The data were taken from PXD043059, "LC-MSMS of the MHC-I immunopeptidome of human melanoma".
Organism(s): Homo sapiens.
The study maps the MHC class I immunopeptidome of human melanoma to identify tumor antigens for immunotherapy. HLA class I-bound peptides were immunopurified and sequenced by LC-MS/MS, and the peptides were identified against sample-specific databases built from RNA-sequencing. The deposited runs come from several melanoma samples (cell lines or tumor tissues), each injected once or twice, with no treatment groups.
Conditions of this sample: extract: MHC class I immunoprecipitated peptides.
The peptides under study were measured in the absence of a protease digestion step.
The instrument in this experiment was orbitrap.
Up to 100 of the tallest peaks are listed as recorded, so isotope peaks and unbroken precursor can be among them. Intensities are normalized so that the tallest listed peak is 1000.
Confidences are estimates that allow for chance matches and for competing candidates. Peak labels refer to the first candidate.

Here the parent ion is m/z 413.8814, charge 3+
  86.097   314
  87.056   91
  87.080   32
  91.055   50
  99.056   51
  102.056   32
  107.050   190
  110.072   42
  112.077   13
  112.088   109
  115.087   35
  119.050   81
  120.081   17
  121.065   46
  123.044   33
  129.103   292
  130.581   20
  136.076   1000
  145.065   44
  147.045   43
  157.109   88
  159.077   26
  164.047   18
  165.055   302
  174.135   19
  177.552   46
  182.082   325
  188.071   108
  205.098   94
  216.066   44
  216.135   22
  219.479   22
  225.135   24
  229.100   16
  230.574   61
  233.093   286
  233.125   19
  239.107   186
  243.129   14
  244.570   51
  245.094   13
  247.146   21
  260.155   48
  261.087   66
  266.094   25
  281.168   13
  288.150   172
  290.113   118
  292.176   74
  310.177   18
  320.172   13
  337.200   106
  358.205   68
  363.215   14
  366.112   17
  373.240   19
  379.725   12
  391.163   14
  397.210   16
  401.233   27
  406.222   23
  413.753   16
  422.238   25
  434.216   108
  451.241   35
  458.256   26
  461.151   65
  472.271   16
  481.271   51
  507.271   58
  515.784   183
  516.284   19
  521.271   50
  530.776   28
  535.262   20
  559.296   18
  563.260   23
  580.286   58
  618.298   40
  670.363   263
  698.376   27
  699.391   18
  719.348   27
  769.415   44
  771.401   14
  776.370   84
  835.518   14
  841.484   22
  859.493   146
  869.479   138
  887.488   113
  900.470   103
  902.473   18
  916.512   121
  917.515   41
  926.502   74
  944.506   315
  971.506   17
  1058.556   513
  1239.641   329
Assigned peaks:
- immonium L/I, 86.097
- immonium N, 87.056
- immonium R-NH3, 112.088
- immonium Y, 136.076
- y1, 182.082
- a2, 260.155
- b2, 288.150
- b6++, 358.205
- a3, 373.240
- b3, 401.233
- b4, 458.256
- b10-NH3++, 521.271
- b5, 559.296
- b6-NH3, 698.376
- b7-NH3, 769.415
- a8, 859.493
- b8-H2O, 869.479
- b8, 887.488
- a9, 916.512
- a9 iso1, 917.515
- b9-H2O, 926.502
- b9, 944.506
- b10, 1058.556
Possible sequences:
* RMLGTRATGNY (prob. 0.99)
Calculated mass: 1238.6190 Da
Intensity explained: 45%
Bond coverage: 8 of 10
Organism: Homo sapiens
Order not shown by the fragments: R1-M2, A7-T8